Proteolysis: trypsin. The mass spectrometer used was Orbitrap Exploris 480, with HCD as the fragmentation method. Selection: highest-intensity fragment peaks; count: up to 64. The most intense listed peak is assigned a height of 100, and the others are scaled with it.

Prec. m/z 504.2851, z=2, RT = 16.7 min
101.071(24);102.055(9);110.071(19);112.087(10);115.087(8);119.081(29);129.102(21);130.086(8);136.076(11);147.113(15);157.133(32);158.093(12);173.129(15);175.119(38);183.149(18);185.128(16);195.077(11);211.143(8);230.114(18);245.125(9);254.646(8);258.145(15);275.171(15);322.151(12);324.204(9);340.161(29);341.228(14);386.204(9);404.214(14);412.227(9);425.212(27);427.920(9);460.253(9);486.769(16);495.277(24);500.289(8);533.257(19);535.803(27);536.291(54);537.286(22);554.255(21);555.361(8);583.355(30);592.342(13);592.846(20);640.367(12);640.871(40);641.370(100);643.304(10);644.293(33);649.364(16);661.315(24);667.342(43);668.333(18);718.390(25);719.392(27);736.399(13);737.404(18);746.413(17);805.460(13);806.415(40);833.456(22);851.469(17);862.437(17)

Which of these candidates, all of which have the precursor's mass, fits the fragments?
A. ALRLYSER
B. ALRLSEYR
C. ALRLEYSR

Candidate C, ALRLEYSR.

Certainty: high, 99%
Fragment assignments: 102.055 is E immonium; 112.087 is R-NH3 immonium; 136.076 is Y immonium; 157.133 is a2+; 158.093 is y1-NH3+; 175.119 is y1+; 185.128 is b2+; 245.125 is y2-NH3+; 324.204 is b3-NH3+; 341.228 is b3+; 412.227 is y6++; 425.212 is y3+; 460.253 is y7-NH3++; 495.277 is parent-H2O++; 554.255 is y4+; 555.361 is a5+; 583.355 is b5+; 667.342 is y5+; 746.413 is b6+; 805.460 is a7+; 806.415 is y6-NH3+; 833.456 is b7+
Probably mixed in: TTHPVISLQEEQK (3+), giving 147.113 is y1+; 275.171 is y2+; 340.161 is b3+; 404.214 is y3+; 533.257 is y4+; 649.364 is b6+; 661.315 is y5+; 736.399 is b7+